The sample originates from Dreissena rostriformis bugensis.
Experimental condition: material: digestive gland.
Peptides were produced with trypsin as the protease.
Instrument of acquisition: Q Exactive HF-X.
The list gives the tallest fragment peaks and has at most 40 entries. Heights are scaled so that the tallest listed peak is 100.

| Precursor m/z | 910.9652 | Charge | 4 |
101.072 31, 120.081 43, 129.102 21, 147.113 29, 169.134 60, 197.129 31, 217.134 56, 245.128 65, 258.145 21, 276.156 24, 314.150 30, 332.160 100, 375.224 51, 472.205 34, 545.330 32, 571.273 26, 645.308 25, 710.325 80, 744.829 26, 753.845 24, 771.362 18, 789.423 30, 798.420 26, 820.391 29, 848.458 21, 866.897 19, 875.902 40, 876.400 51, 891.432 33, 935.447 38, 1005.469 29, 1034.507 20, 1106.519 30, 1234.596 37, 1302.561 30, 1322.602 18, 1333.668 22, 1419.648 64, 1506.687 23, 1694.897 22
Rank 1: TSQSQLTSVVHGILSGVPVPFSPTDTNAC[Carbamidomethyl]N[Deamidated]GIVEK (0.90)
Modified residues: carbamidomethylation on C29 and deamidation on N30
Monoisotopic mass: 3639.8090 Da
Intensity explained: 81%
Cleavages seen: 14 of 34
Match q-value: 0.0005
Protein match: MD-2-related lipid-recognition domain-containing protein (DPMN_088796, A0A9D4QY75)
Assigned peaks:
147.113 y1
276.156 y2
375.224 y3
545.330 y5
820.391 y7
891.432 y8
1005.469 y9
1106.519 y10
1322.602 y12
1419.648 y13
710.325 y13(2+)
1506.687 y14
753.845 y14(2+)
875.902 y16(2+)
798.420 b16(2+)
1694.897 b17
129.102 y1-H2O
258.145 y2-H2O
744.829 y14-H2O(2+)
866.897 y16-H2O(2+)
789.423 b16-H2O(2+)
169.134 VP-CO internal
197.129 VP internal
217.134 PF-CO internal
245.128 PF internal
314.150 PFS-H2O internal
332.160 PFS internal
101.072 imm. Q
120.081 imm. F
876.400 y16(2+) 13C